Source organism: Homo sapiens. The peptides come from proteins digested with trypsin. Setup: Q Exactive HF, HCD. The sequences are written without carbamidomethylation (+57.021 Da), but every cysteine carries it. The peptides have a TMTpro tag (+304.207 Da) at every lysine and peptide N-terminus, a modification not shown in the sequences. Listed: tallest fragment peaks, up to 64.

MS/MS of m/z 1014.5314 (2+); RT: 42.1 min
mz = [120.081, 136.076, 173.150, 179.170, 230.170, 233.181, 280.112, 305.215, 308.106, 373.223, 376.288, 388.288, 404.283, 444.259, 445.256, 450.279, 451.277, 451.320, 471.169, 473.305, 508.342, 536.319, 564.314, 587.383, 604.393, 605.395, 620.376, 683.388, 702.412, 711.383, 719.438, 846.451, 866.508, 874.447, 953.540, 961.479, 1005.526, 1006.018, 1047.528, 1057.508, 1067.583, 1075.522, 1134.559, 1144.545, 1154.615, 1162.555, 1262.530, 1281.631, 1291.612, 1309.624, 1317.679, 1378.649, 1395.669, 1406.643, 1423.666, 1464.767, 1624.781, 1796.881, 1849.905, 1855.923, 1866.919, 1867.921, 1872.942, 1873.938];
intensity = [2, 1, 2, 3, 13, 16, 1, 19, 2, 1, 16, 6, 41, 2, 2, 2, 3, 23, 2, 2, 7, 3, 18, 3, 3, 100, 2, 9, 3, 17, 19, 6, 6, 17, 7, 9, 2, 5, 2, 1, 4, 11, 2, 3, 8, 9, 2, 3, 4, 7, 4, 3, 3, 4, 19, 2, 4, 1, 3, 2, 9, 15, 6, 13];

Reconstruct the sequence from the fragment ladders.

The neutral mass is 2027.048 Da for the 2+ precursor at m/z 1014.5314.

y ladder as read from the C-terminus, with water plus a proton (19.018) as the base:
y1 451.320: +432.302 = K(+304.21)
y2 508.342: +57.022 = G
y3 605.395: +97.053 = P
y4 719.438: +114.043 = N
y5 866.508: +147.070 = F
y6 953.540: +87.032 = S
y7 1067.583: +114.043 = N
y8 1154.615: +87.032 = S
y9 1317.679: +163.064 = Y
y11 1624.781: +307.102 = a gap consistent with C(+57.02) + F
The last y ion falls 403.27 short of MH+, which corresponds to V with the terminal +304.21

Starting from a proton (1.007), the b series reads from the N-terminus:
b1 404.283: +403.276 = V with the terminal +304.21
b2 564.314: +160.031 = C(+57.02)
b3 711.383: +147.069 = F
b4 874.447: +163.064 = Y
b5 961.479: +87.032 = S
b6 1075.522: +114.043 = N
b7 1162.555: +87.033 = S
b8 1309.624: +147.069 = F
b9 1423.666: +114.042 = N
From the final b ion to the full peptide (MH+, water subtracted): 586.38 = a gap (residues unknown)

Spectrum assigned to VCFYSNSFNPGK (calc. 2027.043 Da).

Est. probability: 99%
Fragment matches:
m/z 120.081: imm(F)
m/z 136.076: imm(Y)
m/z 280.112: internal-CF-CO
m/z 305.215: intact tag
m/z 308.106: internal-CF
m/z 376.288: a_1
m/z 404.283: b_1
m/z 451.320: y_1
m/z 471.169: internal-CFY
m/z 508.342: y_2
m/z 536.319: a_2
m/z 564.314: b_2
m/z 587.383: y_3-H2O
m/z 605.395: y_3
m/z 683.388: a_3
m/z 702.412: y_4-NH3
m/z 711.383: b_3
m/z 719.438: y_4
m/z 846.451: a_4
m/z 866.508: y_5
m/z 874.447: b_4
m/z 953.540: y_6
m/z 961.479: b_5
m/z 1005.526: p-H2O++
m/z 1006.018: p-NH3++
m/z 1047.528: a_6
m/z 1057.508: b_6-H2O
m/z 1067.583: y_7
m/z 1075.522: b_6
m/z 1134.559: a_7
m/z 1144.545: b_7-H2O
m/z 1154.615: y_8
m/z 1162.555: b_7
m/z 1281.631: a_8
m/z 1291.612: b_8-H2O
m/z 1309.624: b_8
m/z 1317.679: y_9
m/z 1395.669: a_9
m/z 1406.643: b_9-NH3
m/z 1423.666: b_9
m/z 1624.781: y_11